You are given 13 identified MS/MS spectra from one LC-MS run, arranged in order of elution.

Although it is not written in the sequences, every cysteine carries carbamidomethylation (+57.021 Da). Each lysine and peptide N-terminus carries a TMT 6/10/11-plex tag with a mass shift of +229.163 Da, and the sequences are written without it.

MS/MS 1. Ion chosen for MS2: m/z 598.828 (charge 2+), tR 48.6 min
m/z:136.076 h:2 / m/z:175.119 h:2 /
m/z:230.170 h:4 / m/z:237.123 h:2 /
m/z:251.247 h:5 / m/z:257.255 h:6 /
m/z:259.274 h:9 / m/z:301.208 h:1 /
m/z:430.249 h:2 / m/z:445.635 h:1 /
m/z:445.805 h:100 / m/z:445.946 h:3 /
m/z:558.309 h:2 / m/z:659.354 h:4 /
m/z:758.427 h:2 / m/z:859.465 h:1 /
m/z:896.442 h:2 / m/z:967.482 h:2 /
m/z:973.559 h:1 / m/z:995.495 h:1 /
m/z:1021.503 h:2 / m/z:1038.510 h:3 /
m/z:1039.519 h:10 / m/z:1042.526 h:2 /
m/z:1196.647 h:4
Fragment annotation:
y1 175.119
y7 896.442
b1 301.208
b2 430.249
b3 558.309
b4 659.354
b5 758.427
b6 859.465
precursor 1196.647
immonium Y 136.076
tag ion 230.170
Candidate: AEQTVTYR
Probability: 90%

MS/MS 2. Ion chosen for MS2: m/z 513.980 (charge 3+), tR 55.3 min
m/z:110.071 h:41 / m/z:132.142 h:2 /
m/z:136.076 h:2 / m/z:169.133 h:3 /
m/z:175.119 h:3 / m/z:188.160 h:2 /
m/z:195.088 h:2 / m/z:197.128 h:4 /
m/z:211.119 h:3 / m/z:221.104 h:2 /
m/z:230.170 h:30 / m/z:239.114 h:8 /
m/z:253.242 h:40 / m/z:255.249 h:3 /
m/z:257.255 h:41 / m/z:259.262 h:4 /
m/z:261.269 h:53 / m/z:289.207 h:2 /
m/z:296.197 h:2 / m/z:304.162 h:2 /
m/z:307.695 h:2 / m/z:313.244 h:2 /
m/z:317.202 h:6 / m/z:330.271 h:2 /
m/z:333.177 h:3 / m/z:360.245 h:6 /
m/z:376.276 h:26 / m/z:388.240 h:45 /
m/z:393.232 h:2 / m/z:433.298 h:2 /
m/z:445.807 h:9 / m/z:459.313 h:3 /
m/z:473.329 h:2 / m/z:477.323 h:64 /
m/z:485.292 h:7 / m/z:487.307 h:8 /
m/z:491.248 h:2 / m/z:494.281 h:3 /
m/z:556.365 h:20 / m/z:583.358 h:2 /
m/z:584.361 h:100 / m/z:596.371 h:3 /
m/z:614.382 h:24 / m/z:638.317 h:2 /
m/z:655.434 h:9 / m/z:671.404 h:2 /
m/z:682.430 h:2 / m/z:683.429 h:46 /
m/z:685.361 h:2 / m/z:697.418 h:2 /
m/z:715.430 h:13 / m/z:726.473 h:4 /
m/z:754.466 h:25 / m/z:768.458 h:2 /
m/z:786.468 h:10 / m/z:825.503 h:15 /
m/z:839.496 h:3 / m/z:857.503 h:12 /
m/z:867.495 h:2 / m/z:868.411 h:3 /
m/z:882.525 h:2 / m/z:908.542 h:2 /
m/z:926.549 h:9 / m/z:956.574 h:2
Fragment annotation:
y1 376.276
y2 477.323
y3 614.382
y3^2 307.695
y4 715.430
y5 786.468
y6 857.503
y7 956.574
b1 317.202
b2 388.240
b3 485.292
b4 584.361
b5 683.429
b6 754.466
b7 825.503
b8 926.549
y2-18 459.313
y3-18 596.371
y4-18 697.418
y5-18 768.458
y6-18 839.496
b8-18 908.542
a1 289.207
a2 360.245
a4 556.365
a5 655.434
a6 726.473
int. PV-28 169.133
int. PV 197.128
int. TH-28 211.119
int. TH-18 221.104
int. TH 239.114
int. PVV 296.197
immonium H 110.071
tag ion 230.170
Candidate: SAPVVAATHTK
Probability: 99%

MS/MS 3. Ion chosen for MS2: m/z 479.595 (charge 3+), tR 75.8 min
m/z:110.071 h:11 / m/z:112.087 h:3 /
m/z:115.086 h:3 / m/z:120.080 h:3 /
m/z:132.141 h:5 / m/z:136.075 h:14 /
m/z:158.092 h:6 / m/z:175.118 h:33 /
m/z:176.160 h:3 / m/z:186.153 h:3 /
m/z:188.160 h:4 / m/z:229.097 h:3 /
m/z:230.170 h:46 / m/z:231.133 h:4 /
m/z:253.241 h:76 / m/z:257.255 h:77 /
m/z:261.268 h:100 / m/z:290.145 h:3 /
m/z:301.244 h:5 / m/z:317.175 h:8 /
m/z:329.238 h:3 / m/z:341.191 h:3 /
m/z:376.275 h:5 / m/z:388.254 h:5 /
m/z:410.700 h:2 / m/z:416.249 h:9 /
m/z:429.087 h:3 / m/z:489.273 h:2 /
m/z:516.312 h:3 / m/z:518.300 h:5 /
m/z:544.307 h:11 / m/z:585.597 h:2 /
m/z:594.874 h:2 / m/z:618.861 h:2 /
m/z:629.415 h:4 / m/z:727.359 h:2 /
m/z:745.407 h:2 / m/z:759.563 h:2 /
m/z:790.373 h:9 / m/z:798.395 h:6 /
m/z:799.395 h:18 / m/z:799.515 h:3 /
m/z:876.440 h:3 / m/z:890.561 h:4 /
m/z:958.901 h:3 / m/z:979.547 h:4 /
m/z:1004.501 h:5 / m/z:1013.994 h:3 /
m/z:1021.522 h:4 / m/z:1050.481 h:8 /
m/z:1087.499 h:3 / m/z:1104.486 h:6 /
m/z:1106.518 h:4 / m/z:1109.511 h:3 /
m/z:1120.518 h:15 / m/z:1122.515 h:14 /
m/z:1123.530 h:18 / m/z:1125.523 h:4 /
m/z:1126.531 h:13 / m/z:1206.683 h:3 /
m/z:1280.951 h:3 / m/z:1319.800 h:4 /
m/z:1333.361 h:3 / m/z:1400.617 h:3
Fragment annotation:
y1 175.118
y2 290.145
y6 1021.522
b1 416.249
b2 544.307
b4 790.373
y1-17 158.092
y4-17 745.407
y5-17 876.440
y6-17 1004.501
a1 388.254
a2 516.312
immonium R-17 112.087
tag ion 230.170
Candidate: WQMDKDR
Probability: 90%

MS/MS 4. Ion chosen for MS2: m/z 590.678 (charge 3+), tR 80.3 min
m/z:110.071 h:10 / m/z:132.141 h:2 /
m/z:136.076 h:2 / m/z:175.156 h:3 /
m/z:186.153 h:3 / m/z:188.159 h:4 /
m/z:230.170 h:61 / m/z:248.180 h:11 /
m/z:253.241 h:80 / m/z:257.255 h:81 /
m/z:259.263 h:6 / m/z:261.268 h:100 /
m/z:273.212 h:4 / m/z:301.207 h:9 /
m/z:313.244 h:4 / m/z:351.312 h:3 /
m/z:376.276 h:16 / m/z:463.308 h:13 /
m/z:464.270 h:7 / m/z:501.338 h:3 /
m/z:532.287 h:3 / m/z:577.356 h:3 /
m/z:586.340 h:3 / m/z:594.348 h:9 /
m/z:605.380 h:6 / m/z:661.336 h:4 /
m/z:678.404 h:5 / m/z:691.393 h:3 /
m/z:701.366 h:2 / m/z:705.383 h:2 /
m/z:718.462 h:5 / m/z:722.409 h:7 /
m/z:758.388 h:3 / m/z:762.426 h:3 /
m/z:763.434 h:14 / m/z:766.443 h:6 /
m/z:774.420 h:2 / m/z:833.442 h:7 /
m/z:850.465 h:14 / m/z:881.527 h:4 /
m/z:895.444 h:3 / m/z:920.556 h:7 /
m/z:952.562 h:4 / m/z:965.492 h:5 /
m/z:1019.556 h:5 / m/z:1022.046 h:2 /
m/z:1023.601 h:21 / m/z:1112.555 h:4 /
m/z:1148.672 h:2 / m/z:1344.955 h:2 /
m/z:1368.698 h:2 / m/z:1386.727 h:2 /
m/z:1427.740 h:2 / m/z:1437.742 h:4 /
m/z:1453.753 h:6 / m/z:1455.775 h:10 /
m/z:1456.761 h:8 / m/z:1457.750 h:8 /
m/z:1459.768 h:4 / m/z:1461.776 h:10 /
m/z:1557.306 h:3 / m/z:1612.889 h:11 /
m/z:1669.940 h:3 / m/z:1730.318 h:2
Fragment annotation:
y1 376.276
y2 463.308
y3 594.348
y4 722.409
y5 850.465
y6 965.492
y7 1112.555
b1 301.207
b4 920.556
y4-17 705.383
y5-17 833.442
a1 273.212
tag ion 230.170
Candidate: AKFDQQMSK
Probability: 90%

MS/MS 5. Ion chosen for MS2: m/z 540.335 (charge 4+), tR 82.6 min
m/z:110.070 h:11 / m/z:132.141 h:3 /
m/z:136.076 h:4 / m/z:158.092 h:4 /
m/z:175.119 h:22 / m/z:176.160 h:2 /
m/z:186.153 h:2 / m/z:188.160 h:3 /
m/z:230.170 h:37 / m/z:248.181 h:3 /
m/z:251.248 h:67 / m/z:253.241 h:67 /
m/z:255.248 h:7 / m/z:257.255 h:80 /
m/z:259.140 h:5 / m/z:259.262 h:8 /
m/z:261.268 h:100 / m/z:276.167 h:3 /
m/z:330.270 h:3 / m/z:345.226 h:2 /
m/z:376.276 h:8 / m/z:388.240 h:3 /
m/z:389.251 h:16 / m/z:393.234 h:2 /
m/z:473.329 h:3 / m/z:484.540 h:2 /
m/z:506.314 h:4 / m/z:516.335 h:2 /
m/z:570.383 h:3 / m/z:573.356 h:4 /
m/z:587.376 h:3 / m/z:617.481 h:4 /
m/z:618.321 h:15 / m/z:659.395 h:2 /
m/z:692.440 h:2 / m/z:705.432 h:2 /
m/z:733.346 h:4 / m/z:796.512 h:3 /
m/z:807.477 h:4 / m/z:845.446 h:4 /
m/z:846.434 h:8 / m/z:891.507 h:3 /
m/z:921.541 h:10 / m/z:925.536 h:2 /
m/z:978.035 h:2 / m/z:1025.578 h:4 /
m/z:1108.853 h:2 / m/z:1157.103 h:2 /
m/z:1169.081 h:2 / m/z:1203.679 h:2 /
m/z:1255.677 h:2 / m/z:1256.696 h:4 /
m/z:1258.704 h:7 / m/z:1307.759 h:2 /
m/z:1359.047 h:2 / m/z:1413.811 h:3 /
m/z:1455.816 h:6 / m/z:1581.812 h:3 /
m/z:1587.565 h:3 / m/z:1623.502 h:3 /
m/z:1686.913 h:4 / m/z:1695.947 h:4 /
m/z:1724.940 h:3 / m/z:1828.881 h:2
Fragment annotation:
y1 175.119
y2 276.167
y3 389.251
y5 618.321
y6 733.346
y7 846.434
y8 1203.679
b2 388.240
y1-17 158.092
y2-17 259.140
tag ion 230.170
Candidate: GTKPIKLDNDITR
Probability: 90%

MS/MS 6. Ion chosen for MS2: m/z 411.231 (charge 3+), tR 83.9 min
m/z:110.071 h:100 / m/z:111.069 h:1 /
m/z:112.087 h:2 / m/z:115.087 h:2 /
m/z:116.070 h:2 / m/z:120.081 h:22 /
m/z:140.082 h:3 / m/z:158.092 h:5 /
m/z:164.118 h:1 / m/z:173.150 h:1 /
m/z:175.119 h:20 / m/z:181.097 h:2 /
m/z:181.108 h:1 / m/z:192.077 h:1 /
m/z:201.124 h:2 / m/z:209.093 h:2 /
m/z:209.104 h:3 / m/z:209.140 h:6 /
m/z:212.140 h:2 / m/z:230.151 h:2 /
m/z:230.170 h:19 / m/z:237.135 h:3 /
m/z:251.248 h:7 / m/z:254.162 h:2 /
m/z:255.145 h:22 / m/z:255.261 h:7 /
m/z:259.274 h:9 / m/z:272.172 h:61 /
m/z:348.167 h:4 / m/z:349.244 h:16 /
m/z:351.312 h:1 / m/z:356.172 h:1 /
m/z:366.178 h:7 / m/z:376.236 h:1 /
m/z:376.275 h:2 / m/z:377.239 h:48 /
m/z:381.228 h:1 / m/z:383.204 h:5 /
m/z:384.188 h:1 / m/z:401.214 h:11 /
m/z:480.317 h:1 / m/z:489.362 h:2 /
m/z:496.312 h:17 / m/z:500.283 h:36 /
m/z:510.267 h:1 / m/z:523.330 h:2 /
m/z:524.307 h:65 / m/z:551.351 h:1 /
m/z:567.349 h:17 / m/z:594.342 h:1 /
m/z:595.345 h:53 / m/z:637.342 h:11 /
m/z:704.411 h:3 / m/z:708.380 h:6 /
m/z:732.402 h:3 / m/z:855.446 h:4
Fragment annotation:
y1 175.119
y2 272.172
y3 401.214
y4 500.283
y5 637.342
y6 708.380
y7 855.446
b1 377.239
b2 524.307
b3 595.345
b4 732.402
y1-17 158.092
y2-18 254.162
y2-17 255.145
y3-18 383.204
y3-17 384.188
a1 349.244
a2 496.312
a3 567.349
a4 704.411
int. AH-28 181.108
int. AH 209.104
int. HV-28 209.140
int. HV 237.135
int. HVE-18 348.167
int. FAH 356.172
int. HVE 366.178
immonium H 110.071
immonium R-17 112.087
immonium F 120.081
tag ion 230.170
Candidate: FFAHVEPR
Probability: 99%

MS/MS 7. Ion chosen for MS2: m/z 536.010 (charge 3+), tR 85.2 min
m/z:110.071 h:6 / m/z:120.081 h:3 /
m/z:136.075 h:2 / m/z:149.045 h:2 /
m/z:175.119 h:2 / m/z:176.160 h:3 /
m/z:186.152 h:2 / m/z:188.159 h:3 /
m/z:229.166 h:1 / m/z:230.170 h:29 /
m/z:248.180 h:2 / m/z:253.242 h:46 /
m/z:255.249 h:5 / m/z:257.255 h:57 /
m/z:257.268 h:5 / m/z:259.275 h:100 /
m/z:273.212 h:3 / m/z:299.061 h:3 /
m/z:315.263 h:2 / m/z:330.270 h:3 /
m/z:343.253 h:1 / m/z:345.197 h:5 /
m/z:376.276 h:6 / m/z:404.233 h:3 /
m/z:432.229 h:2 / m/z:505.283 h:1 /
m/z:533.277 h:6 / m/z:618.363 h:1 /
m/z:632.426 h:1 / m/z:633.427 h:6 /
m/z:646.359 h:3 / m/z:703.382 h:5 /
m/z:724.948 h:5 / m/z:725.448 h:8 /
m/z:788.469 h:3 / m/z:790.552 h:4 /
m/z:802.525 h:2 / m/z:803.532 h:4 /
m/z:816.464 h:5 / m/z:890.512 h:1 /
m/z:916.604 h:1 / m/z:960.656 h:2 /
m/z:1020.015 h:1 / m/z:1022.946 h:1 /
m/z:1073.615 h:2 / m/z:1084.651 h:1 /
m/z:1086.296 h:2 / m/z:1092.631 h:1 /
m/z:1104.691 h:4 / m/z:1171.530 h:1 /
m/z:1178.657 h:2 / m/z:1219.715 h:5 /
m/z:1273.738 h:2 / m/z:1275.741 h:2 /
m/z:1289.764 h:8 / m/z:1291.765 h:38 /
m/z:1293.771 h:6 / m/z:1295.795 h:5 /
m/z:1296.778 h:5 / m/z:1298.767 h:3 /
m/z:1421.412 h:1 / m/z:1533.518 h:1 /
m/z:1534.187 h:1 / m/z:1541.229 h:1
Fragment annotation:
y1 376.276
y3 790.552
y5 960.656
b1 345.197
b2 432.229
b3 533.277
b4 646.359
b5 703.382
b6 816.464
a2 404.233
a3 505.283
a4 618.363
a6 788.469
tag ion 230.170
Candidate: DSTLGLGKK
Probability: 90%

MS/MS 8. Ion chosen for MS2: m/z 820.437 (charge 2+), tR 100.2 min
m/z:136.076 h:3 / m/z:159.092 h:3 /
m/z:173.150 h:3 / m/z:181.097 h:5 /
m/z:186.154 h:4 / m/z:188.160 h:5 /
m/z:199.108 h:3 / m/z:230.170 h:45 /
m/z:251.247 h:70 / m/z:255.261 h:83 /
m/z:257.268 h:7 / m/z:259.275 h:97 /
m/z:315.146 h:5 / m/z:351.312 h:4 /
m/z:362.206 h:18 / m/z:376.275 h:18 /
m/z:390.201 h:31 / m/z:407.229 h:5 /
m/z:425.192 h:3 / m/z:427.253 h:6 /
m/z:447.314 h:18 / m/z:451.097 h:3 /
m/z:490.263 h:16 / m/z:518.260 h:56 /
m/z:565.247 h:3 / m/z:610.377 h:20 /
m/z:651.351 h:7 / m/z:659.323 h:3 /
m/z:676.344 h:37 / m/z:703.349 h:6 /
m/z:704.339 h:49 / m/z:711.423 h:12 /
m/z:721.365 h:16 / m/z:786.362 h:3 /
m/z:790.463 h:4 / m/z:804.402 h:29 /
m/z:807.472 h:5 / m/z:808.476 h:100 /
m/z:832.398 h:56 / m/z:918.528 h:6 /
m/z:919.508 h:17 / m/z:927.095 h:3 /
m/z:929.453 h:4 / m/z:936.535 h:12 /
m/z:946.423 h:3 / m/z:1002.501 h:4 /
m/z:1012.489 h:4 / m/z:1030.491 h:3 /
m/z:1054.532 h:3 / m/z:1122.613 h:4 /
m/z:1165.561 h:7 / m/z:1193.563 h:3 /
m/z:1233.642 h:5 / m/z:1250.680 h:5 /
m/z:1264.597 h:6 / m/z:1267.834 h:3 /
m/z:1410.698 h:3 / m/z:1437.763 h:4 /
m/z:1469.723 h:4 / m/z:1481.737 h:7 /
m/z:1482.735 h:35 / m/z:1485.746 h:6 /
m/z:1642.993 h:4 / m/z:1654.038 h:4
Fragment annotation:
y1 376.275
y2 447.314
y3 610.377
y4 711.423
y5 808.476
y6 936.535
y7 1122.613
y8 1250.680
b1 390.201
b2 518.260
b3 704.339
b4 832.398
b5 929.453
b6 1030.491
b7 1193.563
b8 1264.597
y5-18 790.463
y6-18 918.528
y6-17 919.508
y8-17 1233.642
b6-18 1012.489
a1 362.206
a2 490.263
a3 676.344
a4 804.402
a6 1002.501
a7 1165.561
int. PT-18 181.097
int. PT 199.108
int. QW 315.146
immonium Y 136.076
immonium W 159.092
tag ion 230.170
Candidate: CQWQPTYAK
Probability: 99%

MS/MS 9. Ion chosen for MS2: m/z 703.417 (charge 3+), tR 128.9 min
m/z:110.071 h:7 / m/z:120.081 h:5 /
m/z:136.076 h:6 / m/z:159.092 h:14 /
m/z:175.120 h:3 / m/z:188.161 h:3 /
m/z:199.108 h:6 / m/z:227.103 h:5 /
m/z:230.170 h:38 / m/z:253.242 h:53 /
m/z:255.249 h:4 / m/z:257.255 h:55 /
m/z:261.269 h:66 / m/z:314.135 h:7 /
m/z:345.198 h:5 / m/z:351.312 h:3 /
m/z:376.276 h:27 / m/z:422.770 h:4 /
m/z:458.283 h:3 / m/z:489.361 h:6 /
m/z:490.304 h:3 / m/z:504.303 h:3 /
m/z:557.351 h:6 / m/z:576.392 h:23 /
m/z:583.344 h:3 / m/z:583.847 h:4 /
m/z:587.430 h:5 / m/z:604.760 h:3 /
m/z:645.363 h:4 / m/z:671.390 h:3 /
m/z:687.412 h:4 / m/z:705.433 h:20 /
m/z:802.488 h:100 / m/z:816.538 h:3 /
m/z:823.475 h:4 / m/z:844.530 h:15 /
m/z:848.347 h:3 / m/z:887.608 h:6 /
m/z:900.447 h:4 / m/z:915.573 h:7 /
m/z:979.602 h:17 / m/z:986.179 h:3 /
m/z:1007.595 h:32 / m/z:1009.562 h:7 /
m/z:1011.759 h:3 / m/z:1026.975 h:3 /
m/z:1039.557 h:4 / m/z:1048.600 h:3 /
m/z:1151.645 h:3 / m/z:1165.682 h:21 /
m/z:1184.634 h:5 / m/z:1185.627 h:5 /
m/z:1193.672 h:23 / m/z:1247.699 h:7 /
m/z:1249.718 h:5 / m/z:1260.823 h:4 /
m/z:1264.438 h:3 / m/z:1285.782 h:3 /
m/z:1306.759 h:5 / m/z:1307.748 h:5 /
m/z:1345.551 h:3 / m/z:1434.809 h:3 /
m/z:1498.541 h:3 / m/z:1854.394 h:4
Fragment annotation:
y1 376.276
y2 489.361
y3 576.392
y4 705.433
y5 802.488
y6 915.573
b1 587.430
b3 844.530
b3^2 422.770
b4 1007.595
b4^2 504.303
b5 1193.672
b6 1306.759
y8-17 1247.699
b6-17^2 645.363
a3 816.538
a4 979.602
a5 1165.682
int. PE-28 199.108
int. PE 227.103
int. PES 314.135
immonium Y 136.076
immonium W 159.092
tag ion 230.170
Candidate: KQEYWIPESIK
Probability: 99%

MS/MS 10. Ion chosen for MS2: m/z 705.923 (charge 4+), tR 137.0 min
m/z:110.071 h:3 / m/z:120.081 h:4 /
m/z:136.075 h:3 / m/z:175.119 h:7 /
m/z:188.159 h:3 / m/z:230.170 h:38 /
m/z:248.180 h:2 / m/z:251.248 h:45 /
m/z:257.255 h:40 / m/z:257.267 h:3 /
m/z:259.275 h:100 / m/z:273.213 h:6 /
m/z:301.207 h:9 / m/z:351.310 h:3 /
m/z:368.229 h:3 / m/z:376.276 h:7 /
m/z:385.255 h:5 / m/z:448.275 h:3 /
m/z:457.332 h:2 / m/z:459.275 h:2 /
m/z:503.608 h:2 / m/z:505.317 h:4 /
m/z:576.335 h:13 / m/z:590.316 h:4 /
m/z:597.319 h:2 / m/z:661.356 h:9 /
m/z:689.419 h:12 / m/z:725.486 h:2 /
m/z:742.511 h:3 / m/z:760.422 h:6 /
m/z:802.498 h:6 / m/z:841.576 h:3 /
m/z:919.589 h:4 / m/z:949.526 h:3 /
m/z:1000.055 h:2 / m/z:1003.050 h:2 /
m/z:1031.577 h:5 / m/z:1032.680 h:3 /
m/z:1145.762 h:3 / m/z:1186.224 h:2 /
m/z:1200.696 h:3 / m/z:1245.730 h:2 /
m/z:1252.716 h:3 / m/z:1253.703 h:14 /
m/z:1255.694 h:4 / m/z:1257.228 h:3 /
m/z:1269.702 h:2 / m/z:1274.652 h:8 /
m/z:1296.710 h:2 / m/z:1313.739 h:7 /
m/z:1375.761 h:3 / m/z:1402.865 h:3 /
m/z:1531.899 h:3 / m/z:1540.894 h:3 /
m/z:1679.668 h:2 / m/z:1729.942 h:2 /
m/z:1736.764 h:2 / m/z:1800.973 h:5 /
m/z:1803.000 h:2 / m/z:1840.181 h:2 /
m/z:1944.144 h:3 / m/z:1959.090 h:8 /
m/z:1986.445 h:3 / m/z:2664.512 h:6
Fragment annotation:
y1 376.276
y2 505.317
y4 919.589
y5 1032.680
y6 1145.762
y9 1402.865
y10 1531.899
b1 301.207
b3 459.275
b4 590.316
b5 661.356
b6 760.422
b16 1959.090
a1 273.213
tag ion 230.170
Candidate: AGTMAVTAKEGAELLGKEK
Probability: 90%

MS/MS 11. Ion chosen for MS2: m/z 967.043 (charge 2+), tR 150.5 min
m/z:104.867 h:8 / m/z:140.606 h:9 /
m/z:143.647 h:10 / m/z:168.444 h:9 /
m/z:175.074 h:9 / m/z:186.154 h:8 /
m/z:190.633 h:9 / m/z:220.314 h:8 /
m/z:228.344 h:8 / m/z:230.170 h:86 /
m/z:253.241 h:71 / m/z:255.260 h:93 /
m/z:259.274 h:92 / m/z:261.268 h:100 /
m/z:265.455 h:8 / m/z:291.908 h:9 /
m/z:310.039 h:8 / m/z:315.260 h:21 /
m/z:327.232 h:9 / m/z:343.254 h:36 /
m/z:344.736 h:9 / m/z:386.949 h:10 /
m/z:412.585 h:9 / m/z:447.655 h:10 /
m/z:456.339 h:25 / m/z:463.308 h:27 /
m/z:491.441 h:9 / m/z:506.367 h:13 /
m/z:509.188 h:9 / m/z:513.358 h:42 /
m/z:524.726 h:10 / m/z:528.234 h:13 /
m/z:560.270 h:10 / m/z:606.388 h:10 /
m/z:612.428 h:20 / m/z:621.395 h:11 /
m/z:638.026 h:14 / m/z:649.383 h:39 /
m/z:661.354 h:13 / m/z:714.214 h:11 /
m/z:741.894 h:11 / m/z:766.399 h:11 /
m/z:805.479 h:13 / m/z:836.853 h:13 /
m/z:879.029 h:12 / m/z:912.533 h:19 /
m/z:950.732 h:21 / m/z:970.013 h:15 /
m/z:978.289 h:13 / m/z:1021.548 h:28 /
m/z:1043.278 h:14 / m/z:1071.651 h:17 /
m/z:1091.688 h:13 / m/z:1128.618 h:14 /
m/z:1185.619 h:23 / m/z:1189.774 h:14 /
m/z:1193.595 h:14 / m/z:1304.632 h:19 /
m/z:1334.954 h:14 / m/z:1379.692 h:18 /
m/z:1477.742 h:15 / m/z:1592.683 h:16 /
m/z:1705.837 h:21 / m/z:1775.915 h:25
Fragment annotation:
y2 463.308
y3 649.383
y5 805.479
y7 1021.548
y9 1193.595
y12 1477.742
b1 343.254
b2 456.339
b3 513.358
b4 612.428
b7 912.533
b9 1128.618
b10 1185.619
y8-17^2 560.270
y10-17 1304.632
a1 315.260
tag ion 230.170
Candidate: LIGVQGDSEGVWSK
Probability: 99%

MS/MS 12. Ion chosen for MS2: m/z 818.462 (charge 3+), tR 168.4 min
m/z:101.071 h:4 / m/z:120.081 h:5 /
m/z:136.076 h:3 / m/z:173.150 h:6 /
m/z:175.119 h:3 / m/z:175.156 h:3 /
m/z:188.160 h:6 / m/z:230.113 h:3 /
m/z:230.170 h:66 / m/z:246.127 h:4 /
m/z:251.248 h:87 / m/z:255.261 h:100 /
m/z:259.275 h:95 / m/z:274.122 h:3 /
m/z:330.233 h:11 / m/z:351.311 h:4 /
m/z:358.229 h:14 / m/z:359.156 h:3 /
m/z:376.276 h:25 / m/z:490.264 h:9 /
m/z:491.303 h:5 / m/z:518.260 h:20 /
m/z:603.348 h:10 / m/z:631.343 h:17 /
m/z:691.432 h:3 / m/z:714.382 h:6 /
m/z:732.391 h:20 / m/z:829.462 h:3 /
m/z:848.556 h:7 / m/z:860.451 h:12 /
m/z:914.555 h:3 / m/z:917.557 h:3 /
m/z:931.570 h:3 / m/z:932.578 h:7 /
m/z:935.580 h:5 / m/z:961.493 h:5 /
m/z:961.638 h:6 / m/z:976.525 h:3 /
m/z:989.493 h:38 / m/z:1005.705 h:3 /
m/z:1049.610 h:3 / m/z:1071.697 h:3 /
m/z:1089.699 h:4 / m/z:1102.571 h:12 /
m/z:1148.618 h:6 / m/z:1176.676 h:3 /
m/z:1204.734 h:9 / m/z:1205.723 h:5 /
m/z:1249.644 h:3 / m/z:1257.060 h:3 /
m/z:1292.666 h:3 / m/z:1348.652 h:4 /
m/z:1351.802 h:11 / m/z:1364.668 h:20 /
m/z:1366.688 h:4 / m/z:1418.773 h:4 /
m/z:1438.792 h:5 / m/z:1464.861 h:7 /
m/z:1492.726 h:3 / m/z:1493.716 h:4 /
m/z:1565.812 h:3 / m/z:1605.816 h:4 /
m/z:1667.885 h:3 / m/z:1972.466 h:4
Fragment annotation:
y1 376.276
y2 491.303
y3 848.556
y4 961.638
y5 1089.699
y6 1204.734
y7 1351.802
y8 1464.861
b1 358.229
b2 518.260
b3 631.343
b4 732.391
b5 860.451
b6 989.493
b7 1102.571
b8 1249.644
b9 1364.668
b10 1492.726
b11 1605.816
y5-18 1071.697
b4-18 714.382
a1 330.233
a2 490.264
a3 603.348
a6 961.493
int. TQE 359.156
immonium Q 101.071
immonium F 120.081
tag ion 230.170
Candidate: QCLTQELFDQLKDK
Probability: 99%

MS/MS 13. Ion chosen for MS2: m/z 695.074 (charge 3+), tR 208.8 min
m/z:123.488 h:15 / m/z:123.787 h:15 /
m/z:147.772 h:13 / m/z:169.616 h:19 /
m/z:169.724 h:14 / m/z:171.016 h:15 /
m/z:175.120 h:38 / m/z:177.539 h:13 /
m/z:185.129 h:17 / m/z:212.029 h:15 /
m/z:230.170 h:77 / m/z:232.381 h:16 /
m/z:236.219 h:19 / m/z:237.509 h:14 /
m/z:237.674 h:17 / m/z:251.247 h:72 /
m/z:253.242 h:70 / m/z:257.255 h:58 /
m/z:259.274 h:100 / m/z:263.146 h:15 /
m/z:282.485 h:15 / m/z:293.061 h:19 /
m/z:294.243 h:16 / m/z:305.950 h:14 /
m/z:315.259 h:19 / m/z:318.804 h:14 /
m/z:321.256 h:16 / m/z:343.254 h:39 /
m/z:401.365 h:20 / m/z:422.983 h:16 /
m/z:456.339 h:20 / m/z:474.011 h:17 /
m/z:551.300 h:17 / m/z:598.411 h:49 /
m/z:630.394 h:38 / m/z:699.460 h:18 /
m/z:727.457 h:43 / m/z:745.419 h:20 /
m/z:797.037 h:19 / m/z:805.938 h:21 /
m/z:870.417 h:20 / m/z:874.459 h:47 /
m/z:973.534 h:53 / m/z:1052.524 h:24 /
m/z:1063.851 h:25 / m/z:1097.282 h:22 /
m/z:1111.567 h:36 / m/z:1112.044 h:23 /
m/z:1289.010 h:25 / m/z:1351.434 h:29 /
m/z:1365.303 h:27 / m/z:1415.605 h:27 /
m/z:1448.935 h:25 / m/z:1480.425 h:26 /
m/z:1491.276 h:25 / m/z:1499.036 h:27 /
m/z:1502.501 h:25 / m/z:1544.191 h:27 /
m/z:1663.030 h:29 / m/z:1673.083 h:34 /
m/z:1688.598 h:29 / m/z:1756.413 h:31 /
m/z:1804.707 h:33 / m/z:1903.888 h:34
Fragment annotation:
y1 175.120
y6 630.394
y7 745.419
y8 874.459
y9 973.534
b1 343.254
b2 456.339
b4 598.411
b5 727.457
y15-17^2 805.938
a1 315.259
a5 699.460
tag ion 230.170
Candidate: ILAAELNRVEDLLAASR
Probability: 99%

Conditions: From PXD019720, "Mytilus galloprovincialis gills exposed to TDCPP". The specimen is from Mytilus galloprovincialis. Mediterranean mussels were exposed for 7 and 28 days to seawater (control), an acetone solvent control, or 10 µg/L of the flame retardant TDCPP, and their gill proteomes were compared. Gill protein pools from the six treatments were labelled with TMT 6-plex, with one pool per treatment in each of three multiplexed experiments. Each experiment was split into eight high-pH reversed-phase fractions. Experimental condition: run type: fraction series; material: gills; mixed conditions: control, solvent control (acetone) and TDCPP 10 µg/L at 7 and 28 days; extract: high pH reversed-phase peptide fraction; fraction: fraction 6. Digestion: trypsin. Data were collected on LTQ Orbitrap Elite.